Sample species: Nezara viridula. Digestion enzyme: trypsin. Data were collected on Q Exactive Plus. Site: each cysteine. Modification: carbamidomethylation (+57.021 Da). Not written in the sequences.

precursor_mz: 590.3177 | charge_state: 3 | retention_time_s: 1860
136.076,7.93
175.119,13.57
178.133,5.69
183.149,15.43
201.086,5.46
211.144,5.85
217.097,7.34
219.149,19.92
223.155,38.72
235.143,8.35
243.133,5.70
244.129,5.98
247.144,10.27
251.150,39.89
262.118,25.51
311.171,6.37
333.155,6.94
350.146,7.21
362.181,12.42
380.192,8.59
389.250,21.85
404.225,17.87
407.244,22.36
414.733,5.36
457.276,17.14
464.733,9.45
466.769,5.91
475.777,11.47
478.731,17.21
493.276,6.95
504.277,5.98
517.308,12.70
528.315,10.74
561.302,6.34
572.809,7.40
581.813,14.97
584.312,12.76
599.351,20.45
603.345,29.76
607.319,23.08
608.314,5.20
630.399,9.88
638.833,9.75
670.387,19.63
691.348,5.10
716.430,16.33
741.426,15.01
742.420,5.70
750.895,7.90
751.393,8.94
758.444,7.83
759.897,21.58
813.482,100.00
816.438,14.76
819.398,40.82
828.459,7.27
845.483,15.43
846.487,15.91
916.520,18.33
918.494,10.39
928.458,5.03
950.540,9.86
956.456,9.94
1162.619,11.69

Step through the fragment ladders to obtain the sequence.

The neutral mass is 1767.931 Da for the 3+ precursor at m/z 590.3177.

From the C-terminus, the y series, with water plus one proton (19.018) as its origin:
y1 175.119: +156.101 = R
y3 389.250: +214.131 = perhaps L/I + T (order unknown)
y4 504.277: +115.027 = D
y5 603.345: +99.068 = V
y6 716.430: +113.085 = L/I
y7 813.482: +97.052 = P
y8 950.540: +137.058 = H
y10 1162.619: +212.079 = perhaps D + P (order unknown)
Gap from the last y ion to MH+: 606.32 = a gap (residues unknown)

b ladder from the N-terminus, baseline proton = 1.007:
b2 251.150: +250.143 = perhaps H + L/I (order unknown)
b3 380.192: +129.042 = E
b4 493.276: +113.084 = L/I
b5 607.319: +114.043 = N
b7 819.398: +212.079 = perhaps D + P (order unknown)
b8 956.456: +137.058 = H

So far the sequence reads {250.143}ELN{212.079}HPLVD{214.131}R, with masses in place of the unread parts. Mass does not tell L from I, so L stands for either.

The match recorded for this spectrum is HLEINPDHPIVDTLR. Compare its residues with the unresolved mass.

HL accounts for the 250.143 gap (calc. 250.143).
PD accounts for the 212.079 gap (calc. 212.080).
TL accounts for the 214.131 gap (calc. 214.132).
Calculated mass 1767.927 Da; observed 1767.931 Da.

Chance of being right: 99%
Interpreted peaks:
ion	m/z
y1	175.119
y3	389.250
y4	504.277
y5	603.345
y6	716.430
y7	813.482
y7^2+	407.244
y8	950.540
y8^2+	475.777
y10	1162.619
y10^2+	581.813
y11^2+	638.833
y13^2+	759.897
y14^2+	816.438
b2	251.150
b3	380.192
b4	493.276
b4^2+	247.144
b5	607.319
b7	819.398
b8	956.456
b8^2+	478.731
y4-NH3^2+	244.129
y8-H2O^2+	466.769
y10-H2O^2+	572.809
y13-H2O^2+	750.895
b3-H2O	362.181
a2	223.155
a8	928.458
p-H2O^3+	584.312
PI-CO internal	183.149
PI internal	211.144
LE internal	243.133
PDH internal	350.146
y13-H2O^2+ isotope	751.393
Likely co-fragmented peptide: FVTAAAPVAAEAAAAPAAAK, 3+, precursor 590.32. Ions: y5 457.276, y6 528.315, b6 561.302, y7 599.351, y8 670.387, y9 741.426, b9 828.459